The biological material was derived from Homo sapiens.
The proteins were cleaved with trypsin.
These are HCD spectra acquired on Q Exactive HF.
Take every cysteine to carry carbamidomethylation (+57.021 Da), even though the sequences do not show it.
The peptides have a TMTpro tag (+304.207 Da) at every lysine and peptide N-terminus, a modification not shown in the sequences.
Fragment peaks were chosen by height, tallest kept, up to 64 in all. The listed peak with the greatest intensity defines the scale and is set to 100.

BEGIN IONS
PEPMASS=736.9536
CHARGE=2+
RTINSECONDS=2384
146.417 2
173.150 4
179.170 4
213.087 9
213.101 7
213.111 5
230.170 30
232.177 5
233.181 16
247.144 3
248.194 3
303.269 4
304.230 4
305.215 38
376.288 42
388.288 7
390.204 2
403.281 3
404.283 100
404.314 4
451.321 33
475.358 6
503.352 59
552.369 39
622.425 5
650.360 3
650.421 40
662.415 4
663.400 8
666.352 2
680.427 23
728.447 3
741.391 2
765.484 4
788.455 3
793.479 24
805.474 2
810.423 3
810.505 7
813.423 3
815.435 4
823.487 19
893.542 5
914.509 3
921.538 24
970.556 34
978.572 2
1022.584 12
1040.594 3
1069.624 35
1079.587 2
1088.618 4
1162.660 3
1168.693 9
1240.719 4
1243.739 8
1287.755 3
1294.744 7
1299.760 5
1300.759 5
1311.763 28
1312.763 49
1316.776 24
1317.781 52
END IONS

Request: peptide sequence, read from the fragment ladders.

With a charge of 2+, the precursor at m/z 736.9536 amounts to 1471.893 Da as a neutral molecule.

With water plus a proton (19.018) as the starting point, the y ladder from the C-terminus reads:
y1 451.321: +432.303 = K(+304.21)
y2 552.369: +101.048 = T
y3 680.427: +128.058 = Q
y4 823.487: +143.060 = E(+14.02)
y5 970.556: +147.069 = F
y6 1069.624: +99.068 = V
Subtracting the last y ion from MH+: 403.28 = V with the terminal +304.21

The b-ion series, read from the N-terminus, with a start of 1.007 (one proton):
b1 404.283: +403.276 = V with the terminal +304.21
b2 503.352: +99.069 = V
b3 650.421: +147.069 = F
b4 793.479: +143.058 = E(+14.02)
b5 921.538: +128.059 = Q
b6 1022.584: +101.046 = T
End of the b ladder to MH+ - H2O: 432.31 = K(+304.21)

The matched peptide reads VVFE(me)QTK and has a calculated mass of 1471.890 Da.

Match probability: 90%
Marked peaks: 451.321 is y1; 552.369 is y2; 680.427 is y3; 823.487 is y4; 970.556 is y5; 1069.624 is y6; 404.283 is b1; 503.352 is b2; 650.421 is b3; 793.479 is b4; 921.538 is b5; 1022.584 is b6; 662.415 is y3-H2O; 663.400 is y3-NH3; 805.474 is y4-H2O; 376.288 is a1; 475.358 is a2; 622.425 is a3; 765.484 is a4; 893.542 is a5; 728.447 is precursor-NH3++; 247.144 is internal VF; 390.204 is internal VFE(me); 305.215 is cleaved tag